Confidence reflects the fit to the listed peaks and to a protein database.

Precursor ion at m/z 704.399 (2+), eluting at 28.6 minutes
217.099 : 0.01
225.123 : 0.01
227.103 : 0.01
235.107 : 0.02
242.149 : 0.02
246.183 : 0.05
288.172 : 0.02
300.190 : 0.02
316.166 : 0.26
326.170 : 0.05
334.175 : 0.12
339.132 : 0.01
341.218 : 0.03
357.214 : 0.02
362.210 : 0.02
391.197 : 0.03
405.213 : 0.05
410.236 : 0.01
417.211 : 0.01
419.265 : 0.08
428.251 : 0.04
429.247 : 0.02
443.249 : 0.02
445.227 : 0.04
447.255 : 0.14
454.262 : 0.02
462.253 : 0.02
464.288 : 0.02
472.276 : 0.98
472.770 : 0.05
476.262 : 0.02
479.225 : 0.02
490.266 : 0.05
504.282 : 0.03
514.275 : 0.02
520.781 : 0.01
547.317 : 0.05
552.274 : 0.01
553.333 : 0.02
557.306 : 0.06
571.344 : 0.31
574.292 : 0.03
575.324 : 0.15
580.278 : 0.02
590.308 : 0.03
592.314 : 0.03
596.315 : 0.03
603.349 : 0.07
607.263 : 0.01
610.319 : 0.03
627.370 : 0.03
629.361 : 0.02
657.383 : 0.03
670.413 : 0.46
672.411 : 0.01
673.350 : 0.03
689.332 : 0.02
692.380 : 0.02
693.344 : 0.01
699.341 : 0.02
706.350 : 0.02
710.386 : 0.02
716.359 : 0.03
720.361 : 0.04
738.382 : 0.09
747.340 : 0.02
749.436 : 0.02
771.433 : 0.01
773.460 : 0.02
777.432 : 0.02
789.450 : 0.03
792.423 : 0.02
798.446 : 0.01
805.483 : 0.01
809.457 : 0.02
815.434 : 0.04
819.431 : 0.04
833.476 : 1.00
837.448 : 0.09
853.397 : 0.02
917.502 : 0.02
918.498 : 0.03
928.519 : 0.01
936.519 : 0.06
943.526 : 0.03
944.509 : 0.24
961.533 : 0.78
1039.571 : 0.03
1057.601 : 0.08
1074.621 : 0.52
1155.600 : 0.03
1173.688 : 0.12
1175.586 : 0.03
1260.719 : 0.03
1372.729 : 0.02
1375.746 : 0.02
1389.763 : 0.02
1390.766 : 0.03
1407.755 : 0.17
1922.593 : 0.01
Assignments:
246.183,y2 +VK
472.276,y4 +PE
571.344,y5 +V
670.413,y6 +V
833.476,y7 +Y
961.533,y8 +Q
1074.621,y9 +L
1173.688,y10 +V
1260.719,y11 +S
235.107,b2 +FS
334.175,b3 +V
447.255,b4 +L
575.324,b5 +Q
738.382,b6 +Y
837.448,b7 +V
936.519,b8 +V
357.214,y3-H2O
454.262,y4-H2O
553.333,y5-H2O
943.526,y8-H2O
944.509,y8-NH3
1057.601,y9-NH3
217.099,b2-H2O
316.166,b3-H2O
429.247,b4-H2O
557.306,b5-H2O
419.265,a4
710.386,a6
809.457,a7
227.103,int PE
242.149,int LQ
300.190,int SVL
326.170,int VPE
341.218,int VLQ
362.210,int YVV
391.197,int QYV
405.213,int LQY
428.251,int SVLQ
490.266,int QYVV
504.282,int VLQY
Top hit: FSVLQYVVPEVK (0.99)
Monoisotopic mass: 1406.7810 Da | Share of listed intensity explained: 80% | Cleavages seen: 9 of 11 | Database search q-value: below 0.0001 | Taxon: Mus musculus | Measured neutral mass: 1406.783 Da | Order taken from the database: P9-E10, V11-K12

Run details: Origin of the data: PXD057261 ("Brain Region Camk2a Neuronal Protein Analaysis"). Species sampled: Mus musculus. The sample: extract: BONCAT-labelled protein enrichment (DBCO beads). Peptides were generated by digestion with trypsin. The spectra were recorded on timsTOF Pro.